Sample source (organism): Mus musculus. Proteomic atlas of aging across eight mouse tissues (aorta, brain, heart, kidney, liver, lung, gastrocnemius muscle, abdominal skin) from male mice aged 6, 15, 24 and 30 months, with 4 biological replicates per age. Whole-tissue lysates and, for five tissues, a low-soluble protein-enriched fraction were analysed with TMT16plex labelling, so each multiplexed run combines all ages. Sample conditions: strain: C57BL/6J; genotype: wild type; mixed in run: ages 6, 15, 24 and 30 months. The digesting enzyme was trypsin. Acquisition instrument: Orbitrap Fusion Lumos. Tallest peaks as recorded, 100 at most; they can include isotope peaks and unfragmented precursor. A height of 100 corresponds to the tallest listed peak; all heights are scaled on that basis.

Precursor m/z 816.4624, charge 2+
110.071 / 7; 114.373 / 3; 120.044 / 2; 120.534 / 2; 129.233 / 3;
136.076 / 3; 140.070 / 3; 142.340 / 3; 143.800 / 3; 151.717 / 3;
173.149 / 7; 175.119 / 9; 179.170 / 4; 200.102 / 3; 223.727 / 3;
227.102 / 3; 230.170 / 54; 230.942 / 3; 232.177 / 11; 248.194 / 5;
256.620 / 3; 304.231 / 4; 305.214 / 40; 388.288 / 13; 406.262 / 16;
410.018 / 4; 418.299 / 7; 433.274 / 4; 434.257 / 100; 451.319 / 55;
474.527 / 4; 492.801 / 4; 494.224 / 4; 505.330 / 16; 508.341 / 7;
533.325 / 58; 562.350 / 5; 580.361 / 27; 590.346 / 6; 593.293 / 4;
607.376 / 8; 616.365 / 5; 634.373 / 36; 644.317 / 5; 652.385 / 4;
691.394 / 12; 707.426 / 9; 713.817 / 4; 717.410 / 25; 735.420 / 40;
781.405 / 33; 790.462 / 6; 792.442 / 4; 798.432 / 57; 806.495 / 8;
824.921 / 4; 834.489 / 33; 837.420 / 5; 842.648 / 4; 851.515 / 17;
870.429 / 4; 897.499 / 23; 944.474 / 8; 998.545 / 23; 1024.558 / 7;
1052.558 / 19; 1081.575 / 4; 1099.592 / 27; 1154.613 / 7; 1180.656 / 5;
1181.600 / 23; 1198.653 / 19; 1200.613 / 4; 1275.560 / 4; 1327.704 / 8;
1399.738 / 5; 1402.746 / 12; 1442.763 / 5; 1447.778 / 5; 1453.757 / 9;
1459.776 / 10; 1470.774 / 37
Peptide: [TMTpro]-EVTTVW[Dioxidation]EK[TMTpro] - strong
Formula: C61[13C]14H120N12[15N]4O23
Precursor error: +2.4 ppm
Share of listed intensity explained: 65%
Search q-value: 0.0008
Taxon: Mus musculus
Precursor neutral mass: 1630.910 Da
Order taken from the database: none
Marked peaks: b1+ 434.26, b2+ 533.33, y3+ 798.43, y1+ 451.32, intact tag 305.21, b4+ 735.42, b3+ 634.37, y3-NH3+ 781.41, b5+ 834.49, y2+ 580.36, y6+ 1099.59, b4-H2O+ 717.41, y5+ 998.55, y4+ 897.50, b7+ 1181.60, b6+ 1052.56, y7+ 1198.65, a2+ 505.33, a1+ 406.26, a4+ 707.43, a5+ 806.50, a6+ 1024.56, b3-H2O+ 616.37, y2-H2O+ 562.35, y7-H2O+ 1180.66, y6-H2O+ 1081.58